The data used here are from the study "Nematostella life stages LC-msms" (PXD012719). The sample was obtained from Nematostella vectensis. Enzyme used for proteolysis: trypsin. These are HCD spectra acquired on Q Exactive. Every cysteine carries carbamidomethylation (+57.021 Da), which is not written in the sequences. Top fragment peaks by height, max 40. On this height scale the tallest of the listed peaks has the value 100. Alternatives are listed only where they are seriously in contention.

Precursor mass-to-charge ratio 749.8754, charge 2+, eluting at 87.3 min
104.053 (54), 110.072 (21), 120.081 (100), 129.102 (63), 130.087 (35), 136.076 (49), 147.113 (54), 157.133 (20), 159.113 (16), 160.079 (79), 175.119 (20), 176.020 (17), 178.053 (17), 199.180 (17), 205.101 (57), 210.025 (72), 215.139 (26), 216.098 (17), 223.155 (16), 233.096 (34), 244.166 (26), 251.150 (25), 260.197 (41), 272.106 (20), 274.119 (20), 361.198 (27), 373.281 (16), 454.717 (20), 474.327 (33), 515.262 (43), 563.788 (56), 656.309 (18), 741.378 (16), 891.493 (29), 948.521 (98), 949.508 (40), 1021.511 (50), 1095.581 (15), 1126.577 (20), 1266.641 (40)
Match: MTGGGFGGCTVTLLK
Confidence: confident, 99%
PTMs: only the fixed ones
Formula: C64H107N17O20S2
Theoretical neutral mass: 1497.7320 Da
Error: +2.9 ppm
Share of listed intensity explained: 51%
Bonds covered: 8 of 14
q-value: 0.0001
Protein match: Galactokinase (NEMVEDRAFT_v1g124869, A7SNG6)
Location: 323-337
Observed mass: 1497.736 Da
Order not fixed by the main ion series: M1-T2, G8-V11
Ions assigned:
104.05: Imm-M
120.08: Imm-F
129.10: y1-H2O
130.09: y1-NH3
147.11: y1
205.10: a2
215.14: internal TL
216.10: internal TGG
233.10: b2
260.20: y2
272.11: b3-H2O
373.28: y3
474.33: y4
891.49: y8
948.52: y9
1095.58: y10
1266.64: y13